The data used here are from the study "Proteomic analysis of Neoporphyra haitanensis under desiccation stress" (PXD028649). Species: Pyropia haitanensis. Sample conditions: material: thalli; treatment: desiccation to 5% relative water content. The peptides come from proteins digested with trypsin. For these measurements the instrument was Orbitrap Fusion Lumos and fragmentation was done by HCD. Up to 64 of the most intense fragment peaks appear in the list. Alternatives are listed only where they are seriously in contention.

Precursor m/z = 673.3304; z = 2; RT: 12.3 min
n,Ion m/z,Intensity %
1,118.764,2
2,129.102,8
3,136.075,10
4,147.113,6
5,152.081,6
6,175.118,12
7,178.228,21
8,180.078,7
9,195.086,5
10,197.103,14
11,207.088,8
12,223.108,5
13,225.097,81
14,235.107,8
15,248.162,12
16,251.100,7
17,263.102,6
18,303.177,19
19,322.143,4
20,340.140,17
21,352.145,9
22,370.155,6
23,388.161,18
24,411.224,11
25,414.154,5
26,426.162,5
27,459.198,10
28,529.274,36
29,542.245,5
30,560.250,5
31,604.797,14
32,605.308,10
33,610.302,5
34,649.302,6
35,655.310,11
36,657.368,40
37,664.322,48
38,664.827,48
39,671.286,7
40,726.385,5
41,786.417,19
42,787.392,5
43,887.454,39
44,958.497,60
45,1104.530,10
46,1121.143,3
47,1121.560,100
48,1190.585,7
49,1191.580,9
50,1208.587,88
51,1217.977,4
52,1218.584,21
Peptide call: HSYATEKPEGAR (very strong, 99%)
PTMs: none | Mass error: +3.0 ppm | Intensity explained: 80% | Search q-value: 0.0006 | Measured neutral mass: 1344.646 Da | Specificity: one end was not made by the enzyme
Annotation:
136.075: immonium Y
175.118: y1
197.103: a2
207.088: b2-18
223.108: SY-28 internal
225.097: b2
235.107: YA internal
251.100: SY internal
303.177: y3
322.143: SYA internal
370.155: b3-18
388.161: b3
459.198: b4
529.274: y5
542.245: b5-18
560.250: b5
604.797: y11^2+
657.368: y6
664.322: precursor-18^2+
664.827: precursor-18^2+ isotope
671.286: b6-18
786.417: y7
887.454: y8
958.497: y9
1104.530: y10-17
1121.560: y10
1190.585: y11-18
1191.580: y11-17
1208.587: y11